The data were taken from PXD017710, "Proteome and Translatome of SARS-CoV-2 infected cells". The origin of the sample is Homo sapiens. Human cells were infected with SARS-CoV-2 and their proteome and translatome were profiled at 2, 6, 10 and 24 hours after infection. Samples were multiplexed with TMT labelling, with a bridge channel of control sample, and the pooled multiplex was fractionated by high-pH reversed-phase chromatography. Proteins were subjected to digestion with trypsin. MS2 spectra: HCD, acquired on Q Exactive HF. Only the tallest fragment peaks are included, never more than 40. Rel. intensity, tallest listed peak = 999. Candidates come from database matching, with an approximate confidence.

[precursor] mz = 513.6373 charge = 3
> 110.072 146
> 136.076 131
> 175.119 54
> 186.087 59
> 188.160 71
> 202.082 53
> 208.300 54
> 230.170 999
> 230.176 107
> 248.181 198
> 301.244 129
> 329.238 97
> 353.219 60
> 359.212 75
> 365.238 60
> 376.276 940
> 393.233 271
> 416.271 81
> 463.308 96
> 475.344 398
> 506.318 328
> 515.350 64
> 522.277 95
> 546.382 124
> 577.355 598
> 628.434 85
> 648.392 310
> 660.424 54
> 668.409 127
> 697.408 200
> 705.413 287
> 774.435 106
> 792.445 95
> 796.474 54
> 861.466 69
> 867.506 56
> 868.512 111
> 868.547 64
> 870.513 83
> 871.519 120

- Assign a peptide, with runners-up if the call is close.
  1. (+229.16)-YLAAGSSNAVK(+229.16) 99%

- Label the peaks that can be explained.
    230.17 tag ion
  376.28 y1
  577.36 b3
  475.34 y2
  506.32 b2
  648.39 b4
  705.41 b5
  393.23 b1
  136.08 imm Y
  546.38 y3
  774.44 b6-H2O
  792.45 b6
  861.47 b7-H2O
  365.24 a1
  186.09 NA internal
  660.42 y4
  202.08 SN internal

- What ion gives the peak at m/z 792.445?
  The identity of the m/z 792.445 peak is b6: the first 6 residues (YLAAGS), charge 1+.

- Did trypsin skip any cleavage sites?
  No missed cleavages.